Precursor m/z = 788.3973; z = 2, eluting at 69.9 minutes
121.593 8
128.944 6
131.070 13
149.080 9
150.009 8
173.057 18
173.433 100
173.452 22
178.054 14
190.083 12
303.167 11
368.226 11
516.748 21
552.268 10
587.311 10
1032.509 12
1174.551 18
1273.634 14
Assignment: TLKEDSTQEAAVLNG, very likely
Matched intensity: 36% | Backbone bonds with an ion: 6 of 14 | Source protein: RNA-binding protein FXR1 (Fxr1, Q61584) | Residues: 661-675 | Species: Mus musculus | Measured neutral mass: 1574.780 Da | Termini: one end was not made by the enzyme
Interpreted peaks:
190.083 → y2
303.167 → y3
587.311 → b5
516.748 → b9^2+
552.268 → b10^2+
1174.551 → b11
1273.634 → b12
173.057 → y2-NH3

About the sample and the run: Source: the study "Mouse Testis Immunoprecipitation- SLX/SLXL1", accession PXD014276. organism=Mus musculus. Experimental condition: material: testis lysate; treatment: SLX/SLXL1 antibody immunoprecipitation. Proteins were digested with trypsin. Precursors were fragmented using HCD.